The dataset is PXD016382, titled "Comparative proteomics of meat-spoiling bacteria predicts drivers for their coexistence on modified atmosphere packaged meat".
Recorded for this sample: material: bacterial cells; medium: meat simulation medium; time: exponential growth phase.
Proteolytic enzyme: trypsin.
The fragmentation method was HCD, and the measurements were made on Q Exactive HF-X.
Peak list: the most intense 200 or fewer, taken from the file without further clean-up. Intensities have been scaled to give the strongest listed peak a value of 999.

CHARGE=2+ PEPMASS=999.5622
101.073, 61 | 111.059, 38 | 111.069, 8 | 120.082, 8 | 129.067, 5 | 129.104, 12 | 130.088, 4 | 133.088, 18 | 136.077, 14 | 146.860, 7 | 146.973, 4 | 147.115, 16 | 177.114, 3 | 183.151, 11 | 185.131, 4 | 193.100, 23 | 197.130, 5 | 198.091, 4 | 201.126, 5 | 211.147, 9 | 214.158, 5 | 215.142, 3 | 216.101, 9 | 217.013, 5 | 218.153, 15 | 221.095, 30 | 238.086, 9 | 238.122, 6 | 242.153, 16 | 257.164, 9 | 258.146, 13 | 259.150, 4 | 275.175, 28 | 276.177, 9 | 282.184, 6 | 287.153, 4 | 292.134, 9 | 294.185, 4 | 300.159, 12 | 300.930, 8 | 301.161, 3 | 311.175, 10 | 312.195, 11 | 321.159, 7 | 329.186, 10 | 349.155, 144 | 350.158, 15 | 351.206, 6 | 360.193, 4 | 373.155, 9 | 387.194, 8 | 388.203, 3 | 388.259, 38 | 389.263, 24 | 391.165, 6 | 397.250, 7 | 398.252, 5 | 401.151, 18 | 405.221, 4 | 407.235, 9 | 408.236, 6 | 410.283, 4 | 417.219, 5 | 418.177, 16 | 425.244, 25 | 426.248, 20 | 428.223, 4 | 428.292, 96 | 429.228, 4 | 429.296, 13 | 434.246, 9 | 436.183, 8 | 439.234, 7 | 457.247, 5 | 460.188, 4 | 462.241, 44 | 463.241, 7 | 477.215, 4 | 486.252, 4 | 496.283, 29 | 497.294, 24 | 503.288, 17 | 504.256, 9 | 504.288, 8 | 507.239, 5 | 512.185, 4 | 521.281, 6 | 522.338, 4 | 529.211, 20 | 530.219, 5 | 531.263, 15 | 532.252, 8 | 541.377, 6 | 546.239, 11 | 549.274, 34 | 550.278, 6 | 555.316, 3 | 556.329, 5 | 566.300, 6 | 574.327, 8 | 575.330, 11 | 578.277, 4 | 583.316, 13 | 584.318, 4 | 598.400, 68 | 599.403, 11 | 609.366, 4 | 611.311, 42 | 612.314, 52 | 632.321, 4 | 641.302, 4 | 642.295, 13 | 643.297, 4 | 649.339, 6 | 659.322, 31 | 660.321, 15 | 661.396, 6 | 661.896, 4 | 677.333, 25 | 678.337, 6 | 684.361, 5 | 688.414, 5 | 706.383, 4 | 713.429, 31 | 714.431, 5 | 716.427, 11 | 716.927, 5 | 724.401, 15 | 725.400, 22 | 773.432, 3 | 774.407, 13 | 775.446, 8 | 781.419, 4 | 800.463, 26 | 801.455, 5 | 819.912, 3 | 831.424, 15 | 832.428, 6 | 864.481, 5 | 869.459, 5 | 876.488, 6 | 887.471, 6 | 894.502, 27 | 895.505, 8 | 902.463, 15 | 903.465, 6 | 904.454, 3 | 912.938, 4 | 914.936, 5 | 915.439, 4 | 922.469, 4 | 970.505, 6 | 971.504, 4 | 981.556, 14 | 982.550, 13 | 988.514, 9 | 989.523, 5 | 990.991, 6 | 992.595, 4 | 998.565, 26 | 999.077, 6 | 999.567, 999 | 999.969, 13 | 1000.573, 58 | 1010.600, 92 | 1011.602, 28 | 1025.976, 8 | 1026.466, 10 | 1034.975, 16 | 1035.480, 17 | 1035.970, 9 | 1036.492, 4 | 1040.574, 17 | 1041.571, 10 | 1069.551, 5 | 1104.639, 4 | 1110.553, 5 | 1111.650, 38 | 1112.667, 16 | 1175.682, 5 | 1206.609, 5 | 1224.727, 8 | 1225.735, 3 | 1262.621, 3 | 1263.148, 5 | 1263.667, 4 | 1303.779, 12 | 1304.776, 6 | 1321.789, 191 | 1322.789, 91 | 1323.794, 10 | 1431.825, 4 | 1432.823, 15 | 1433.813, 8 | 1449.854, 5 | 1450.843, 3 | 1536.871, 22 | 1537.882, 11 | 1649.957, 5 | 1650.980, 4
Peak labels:
parent++: 999.567
y13: 1321.789
b3: 349.155
y4: 428.292
y10: 1010.600
y13 M+1: 1322.789
y6: 598.400
imm Q: 101.073
b4: 462.241
y11: 1111.650
b5: 549.274
b6-H2O: 659.322
y7: 713.429
b2: 221.095
y10 M+1: 1011.602
y8: 800.463
b6: 677.333
y10-NH3++: 497.294
a2: 193.100
y15: 1536.871
internal-QL: 242.153
y1: 147.115
b3 M+1: 350.158
b6-H2O M+1: 660.321
y14-NH3: 1432.823
b5-H2O: 531.263
y2: 218.153
imm Y: 136.077
y4 M+1: 429.296
internal-PISN(deam)GI: 583.316
y1-H2O: 129.104
y13-H2O: 1303.779
internal-PIT: 312.195
y6 M+1: 599.403
y14-H2O++: 716.427
y15 M+1: 1537.882
internal-PI-CO: 183.151
y13 M+2: 1323.794
internal-QLS: 329.186
internal-QLS-H2O: 311.175
b9: 988.514
internal-SQ: 216.101
a4: 434.246
internal-PI: 211.147
internal-YQ: 292.134
b5-NH3: 532.252
y12: 1224.727
a3: 321.159
b4 M+1: 463.241
internal-PLA: 282.184
a5: 521.281
y5: 541.377
b9-H2O: 970.505
b5 M+1: 550.278
y13++: 661.396
a6: 649.339
y13-H2O M+1: 1304.776
b8: 887.471
b6 M+1: 678.337
internal-QL-CO: 214.158
y7 M+1: 714.431
y14-H2O++ M+1: 716.927
internal-QLSQ: 457.247
y16: 1649.957
y2-NH3: 201.126
b9 M+1: 989.523
y11++: 556.329
y14: 1449.854
internal-IT-H2O: 197.130
b8-H2O: 869.459
internal-PIT-H2O: 294.185
y10-H2O: 992.595
y13++ M+1: 661.896
y1-NH3: 130.088
b9-H2O M+1: 971.504
internal-PITPIS: 609.366
y4-H2O: 410.283
internal-LA: 185.131
internal-PISN(deam)GI M+1: 584.318
internal-PITPI: 522.338
internal-SQ-H2O: 198.091
internal-YQL: 405.221
y12 M+1: 1225.735
internal-IT: 215.142
Best hit: GYQLSQPITPISN(deam)GIPLAK
ID confidence: high
Explained intensity: 68% | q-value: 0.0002 | Species: Leuconostoc gasicomitatum | Residues whose order the peaks leave open: G1-Y2, P10-I11, P16-L17